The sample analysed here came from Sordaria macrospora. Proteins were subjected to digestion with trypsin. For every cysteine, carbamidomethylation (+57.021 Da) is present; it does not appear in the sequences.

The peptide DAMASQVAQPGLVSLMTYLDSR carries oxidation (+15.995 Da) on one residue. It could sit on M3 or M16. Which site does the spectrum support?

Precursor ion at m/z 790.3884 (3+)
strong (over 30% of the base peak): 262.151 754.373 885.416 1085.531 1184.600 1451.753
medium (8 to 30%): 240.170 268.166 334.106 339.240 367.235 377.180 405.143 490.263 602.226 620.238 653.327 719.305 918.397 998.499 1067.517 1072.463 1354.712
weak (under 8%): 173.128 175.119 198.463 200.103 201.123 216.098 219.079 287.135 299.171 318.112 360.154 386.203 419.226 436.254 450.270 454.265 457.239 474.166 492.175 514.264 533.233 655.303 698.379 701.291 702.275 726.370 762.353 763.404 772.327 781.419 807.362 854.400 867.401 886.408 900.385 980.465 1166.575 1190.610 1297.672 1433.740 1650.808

The site that agrees with y7 at 885.416, y9 at 1085.531 and y13 at 1451.753 is M3 and not M16. Answer: M3 (DAM(ox)ASQVAQPGLVSLMTYLDSR).

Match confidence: secure, 99%
Assignments: 1085.53: y9; 885.42: y7; 1451.75: y13; 754.37: y6; 262.15: y2; 1184.60: y10; 719.31: b7; 998.50: y8; 653.33: y5; 918.40: b9; 268.17: int(PGL); 334.11: b3; 490.26: y4; 405.14: b4; 367.24: int(PGLV); 602.23: b6-H2O; 377.18: y3; 1354.71: y12; 620.24: b6; 1072.46: b11; 1067.52: y9-H2O; 701.29: b7-H2O; 772.33: b8-H2O; 492.18: b5; 1297.67: y11; 454.27: int(PGLVS); 175.12: y1; 867.40: y7-H2O; 900.39: b9-H2O; 219.08: int(AM(ox)); 200.10: int(AQ); 655.30: b7-CH4SO; 216.10: int(SQ); 474.17: b5-H2O; 702.28: b7-NH3; 173.13: int(SL-CO); 1433.74: y13-H2O; 386.20: int(ASQV); 287.14: int(ASQ); 1166.58: y10-H2O; 854.40: b9-CH4SO; 201.12: int(SL); 360.15: y3-NH3; 299.17: int(QVA)